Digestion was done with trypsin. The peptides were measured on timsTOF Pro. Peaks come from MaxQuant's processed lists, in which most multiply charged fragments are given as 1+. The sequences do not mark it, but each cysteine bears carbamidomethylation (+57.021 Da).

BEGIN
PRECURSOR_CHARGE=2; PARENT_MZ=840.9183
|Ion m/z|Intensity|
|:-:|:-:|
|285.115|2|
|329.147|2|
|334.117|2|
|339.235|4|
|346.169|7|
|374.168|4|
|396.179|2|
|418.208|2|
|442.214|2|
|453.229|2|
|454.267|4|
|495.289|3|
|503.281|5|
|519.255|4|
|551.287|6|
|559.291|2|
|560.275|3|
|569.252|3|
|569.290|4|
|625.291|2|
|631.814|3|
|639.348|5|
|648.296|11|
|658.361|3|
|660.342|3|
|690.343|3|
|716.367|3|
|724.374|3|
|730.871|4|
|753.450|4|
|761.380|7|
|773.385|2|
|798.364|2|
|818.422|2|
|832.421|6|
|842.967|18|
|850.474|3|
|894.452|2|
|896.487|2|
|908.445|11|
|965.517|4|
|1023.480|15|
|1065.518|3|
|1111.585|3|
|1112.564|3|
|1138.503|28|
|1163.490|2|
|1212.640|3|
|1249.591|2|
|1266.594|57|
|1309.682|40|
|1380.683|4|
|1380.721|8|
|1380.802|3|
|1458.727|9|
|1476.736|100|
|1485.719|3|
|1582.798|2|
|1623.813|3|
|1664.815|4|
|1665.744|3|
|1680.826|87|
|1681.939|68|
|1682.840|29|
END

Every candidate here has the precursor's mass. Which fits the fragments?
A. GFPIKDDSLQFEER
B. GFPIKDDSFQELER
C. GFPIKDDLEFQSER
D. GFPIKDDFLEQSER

Answer: D
Matched ions (b and y): 10 for A, 9 for B, 10 for C and 12 for D.

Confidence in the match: confident, 99%
Ions assigned: 1476.736 [y12] | 1680.826 [p] | 1266.594 [y10] | 1138.503 [y9] | 1023.480 [y8] | 908.445 [y7] | 648.296 [y5] | 1458.727 [y12-H2O] | 761.380 [y6] | 454.267 [internal-PIKD] | 519.255 [y4] | 569.290 [internal-PIKDD] | 374.168 [y3-NH3] | 690.343 [y11^2] | 1623.813 [y13] | 658.361 [b6] | 716.367 [internal-PIKDDF] | 625.291 [y10-NH3^2] | 1249.591 [y10-NH3] | 773.385 [b7]